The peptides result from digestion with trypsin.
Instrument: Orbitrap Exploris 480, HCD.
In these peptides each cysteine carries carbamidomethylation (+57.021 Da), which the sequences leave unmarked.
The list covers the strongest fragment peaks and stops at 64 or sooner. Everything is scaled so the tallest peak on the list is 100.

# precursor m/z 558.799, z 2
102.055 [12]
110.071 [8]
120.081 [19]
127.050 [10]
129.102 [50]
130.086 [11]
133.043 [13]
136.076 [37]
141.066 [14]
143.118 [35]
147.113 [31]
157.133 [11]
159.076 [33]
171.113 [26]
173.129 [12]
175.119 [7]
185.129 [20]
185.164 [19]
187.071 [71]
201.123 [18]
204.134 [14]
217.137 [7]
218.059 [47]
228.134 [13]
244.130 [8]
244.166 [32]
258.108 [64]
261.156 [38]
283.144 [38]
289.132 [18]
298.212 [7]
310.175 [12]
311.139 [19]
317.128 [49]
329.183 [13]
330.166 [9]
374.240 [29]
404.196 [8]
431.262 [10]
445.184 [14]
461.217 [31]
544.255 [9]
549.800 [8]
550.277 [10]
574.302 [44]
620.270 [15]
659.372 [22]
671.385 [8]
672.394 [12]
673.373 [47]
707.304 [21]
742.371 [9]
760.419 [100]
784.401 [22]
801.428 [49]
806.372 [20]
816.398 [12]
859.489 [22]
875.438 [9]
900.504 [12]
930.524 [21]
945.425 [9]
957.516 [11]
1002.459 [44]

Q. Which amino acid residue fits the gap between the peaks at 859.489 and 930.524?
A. The step is 71.035; alanine (A) has residue mass 71.037 and matches it.

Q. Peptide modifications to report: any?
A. None.

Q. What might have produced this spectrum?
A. GEAVTVENIGK [99%]

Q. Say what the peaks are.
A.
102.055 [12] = imm. E
110.071 [8] = ?
120.081 [19] = ?
127.050 [10] = ?
129.102 [50] = y1-18
130.086 [11] = y1-17
133.043 [13] = ?
136.076 [37] = ?
141.066 [14] = ?
143.118 [35] = ?
147.113 [31] = y1
157.133 [11] = ?
159.076 [33] = a2
171.113 [26] = ?
173.129 [12] = ?
175.119 [7] = ?
185.129 [20] = ?
185.164 [19] = ?
187.071 [71] = b2
201.123 [18] = ?
204.134 [14] = y2
217.137 [7] = ?
218.059 [47] = ?
228.134 [13] = ?
244.130 [8] = ?
244.166 [32] = ?
258.108 [64] = b3
261.156 [38] = ?
283.144 [38] = ?
289.132 [18] = ?
298.212 [7] = ?
310.175 [12] = ?
311.139 [19] = ?
317.128 [49] = ?
329.183 [13] = ?
330.166 [9] = int. TVE
374.240 [29] = ?
404.196 [8] = ?
431.262 [10] = y4
445.184 [14] = ?
461.217 [31] = ?
544.255 [9] = ?
549.800 [8] = ?
550.277 [10] = ?
574.302 [44] = ?
620.270 [15] = ?
659.372 [22] = y6
671.385 [8] = ?
672.394 [12] = ?
673.373 [47] = ?
707.304 [21] = ?
742.371 [9] = ?
760.419 [100] = y7
784.401 [22] = ?
801.428 [49] = ?
806.372 [20] = ?
816.398 [12] = ?
859.489 [22] = y8
875.438 [9] = ?
900.504 [12] = ?
930.524 [21] = y9
945.425 [9] = ?
957.516 [11] = ?
1002.459 [44] = ?
Probably mixed in: CGVQVIGCPK, 2+, precursor 559.28. Ions: b2 218.059, y2 244.166, b3 317.128, y3 404.196, b4 445.184, y4 461.217, b5 544.255, y5 574.302, y6 673.373, y7 801.428, y9 957.516